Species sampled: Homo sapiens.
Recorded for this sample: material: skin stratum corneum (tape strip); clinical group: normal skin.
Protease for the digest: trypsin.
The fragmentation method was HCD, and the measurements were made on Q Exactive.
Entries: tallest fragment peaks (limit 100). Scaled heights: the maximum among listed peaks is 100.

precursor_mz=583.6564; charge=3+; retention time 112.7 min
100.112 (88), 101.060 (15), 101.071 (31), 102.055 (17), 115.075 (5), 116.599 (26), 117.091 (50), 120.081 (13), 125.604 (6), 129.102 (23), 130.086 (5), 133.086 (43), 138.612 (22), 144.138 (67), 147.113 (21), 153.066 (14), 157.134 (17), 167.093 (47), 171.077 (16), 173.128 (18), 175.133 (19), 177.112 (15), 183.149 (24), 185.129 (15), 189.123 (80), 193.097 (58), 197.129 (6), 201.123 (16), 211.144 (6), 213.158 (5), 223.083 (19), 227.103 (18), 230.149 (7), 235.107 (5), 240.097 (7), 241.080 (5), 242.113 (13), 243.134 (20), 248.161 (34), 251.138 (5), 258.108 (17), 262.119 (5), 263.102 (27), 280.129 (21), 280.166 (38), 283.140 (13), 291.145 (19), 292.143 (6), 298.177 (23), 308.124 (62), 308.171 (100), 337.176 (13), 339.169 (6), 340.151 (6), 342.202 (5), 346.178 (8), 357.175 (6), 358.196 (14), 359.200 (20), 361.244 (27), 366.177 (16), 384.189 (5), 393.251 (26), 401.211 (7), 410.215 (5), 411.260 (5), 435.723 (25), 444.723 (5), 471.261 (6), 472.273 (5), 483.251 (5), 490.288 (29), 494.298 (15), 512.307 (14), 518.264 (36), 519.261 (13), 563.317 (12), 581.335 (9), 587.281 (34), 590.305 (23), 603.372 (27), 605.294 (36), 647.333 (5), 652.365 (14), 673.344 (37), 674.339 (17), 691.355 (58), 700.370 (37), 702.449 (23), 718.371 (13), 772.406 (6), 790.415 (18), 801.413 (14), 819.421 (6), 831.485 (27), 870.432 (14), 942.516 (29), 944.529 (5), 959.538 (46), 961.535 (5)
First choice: [Carbamidomethyl]-IHPGQTVQEVLELTK (prob. 40%); IH[Carbamidomethyl]PGQTVQEVLELTK (prob. 30%); another sequence or form (prob. 30%)
Precursor neutral mass: 1747.947 Da
Assigned peaks for the first candidate:
308.17: b2
691.36: b6
959.54: y8
673.34: b6-H2O
248.16: y2
101.07: immonium Q
490.29: y4
942.52: y8-NH3
603.37: y5
831.49: y7
361.24: y3
129.10: y1-H2O
590.31: b5
147.11: y1
790.42: b7
102.06: immonium E
337.18: b6-H2O^2+
283.14: int. PGQ
346.18: b6^2+
230.15: y2-H2O
357.18: int. VQE
772.41: b7-H2O
339.17: int. VQE-H2O
292.14: int. HPG
472.27: y4-H2O
342.20: int. EVL
384.19: int. PGQT
130.09: y1-NH3